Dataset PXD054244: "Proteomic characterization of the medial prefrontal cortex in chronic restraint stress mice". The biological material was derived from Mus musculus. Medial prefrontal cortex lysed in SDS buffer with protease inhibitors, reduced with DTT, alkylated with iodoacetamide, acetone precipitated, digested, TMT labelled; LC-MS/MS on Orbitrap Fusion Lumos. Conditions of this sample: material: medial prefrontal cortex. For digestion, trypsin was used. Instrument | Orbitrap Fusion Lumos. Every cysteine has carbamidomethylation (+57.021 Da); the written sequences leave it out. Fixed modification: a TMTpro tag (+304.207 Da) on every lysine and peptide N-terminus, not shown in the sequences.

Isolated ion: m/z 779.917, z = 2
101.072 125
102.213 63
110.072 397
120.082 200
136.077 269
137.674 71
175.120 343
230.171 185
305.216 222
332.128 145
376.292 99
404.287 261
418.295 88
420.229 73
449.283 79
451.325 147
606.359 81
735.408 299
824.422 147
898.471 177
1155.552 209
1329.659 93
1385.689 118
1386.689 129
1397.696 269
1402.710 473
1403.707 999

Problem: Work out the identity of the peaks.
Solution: 101.07 [immonium Q], 136.08 [immonium Y], 175.12 [y1], 305.22 [intact tag], 332.13 [int AME], 376.29 [a1], 404.29 [b1], 606.36 [b3], 735.41 [b4], 824.42 [y7], 898.47 [b5], 1155.55 [y10]

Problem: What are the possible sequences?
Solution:
#1 VAMEYLQSASR (confidence 0.99)

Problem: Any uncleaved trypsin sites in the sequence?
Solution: It has none.

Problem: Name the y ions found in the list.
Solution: y1, y7 and y10.

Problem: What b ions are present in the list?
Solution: b1, b3, b4 and b5.

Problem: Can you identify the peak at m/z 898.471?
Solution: mz=898.471; ion=b5; description=the first 5 residues (VAMEY), charge 1+